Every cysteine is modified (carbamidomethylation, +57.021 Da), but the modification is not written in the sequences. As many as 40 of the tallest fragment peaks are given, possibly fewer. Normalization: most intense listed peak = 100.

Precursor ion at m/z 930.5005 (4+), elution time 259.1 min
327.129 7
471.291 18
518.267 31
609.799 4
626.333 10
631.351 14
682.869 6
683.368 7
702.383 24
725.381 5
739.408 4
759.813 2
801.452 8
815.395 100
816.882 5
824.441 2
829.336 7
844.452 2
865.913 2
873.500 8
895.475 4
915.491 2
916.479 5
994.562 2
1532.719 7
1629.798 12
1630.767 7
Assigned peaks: y5 518.267, y6 631.351, y7 702.383, y8 801.452, y9 916.479, y15 1532.719, y16 1629.798, y16²⁺ 815.395, y17²⁺ 865.913, b7 725.381, b8 824.441, b9 895.475, b10 994.562, b13²⁺ 626.333, b14²⁺ 682.869, b15²⁺ 739.408, b18-NH3²⁺ 873.500, b14²⁺ M+1 683.368
Possible sequences: {"FHAANALVAVAADLLALTLLTPPGEFDADVAIGSAQR": 0.90}
Modifications: none | Formula: C168H268N44O51 | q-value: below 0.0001 | Species: Pseudomonas putida | Residues whose order the peaks leave open: F1-L7, A11-D13, A16-L20, P23-A28, G33-R37

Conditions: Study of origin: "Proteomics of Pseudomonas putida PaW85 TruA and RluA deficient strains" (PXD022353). The sample analysed here came from Pseudomonas putida KT2440. Experimental condition: strain: PaW85 (KT2440 isogenic); material: whole cells; genotype: wild type; medium: M9 glucose + casamino acids; time: mid-log phase. Proteins were digested with trypsin. Spectrometer: LTQ Orbitrap XL.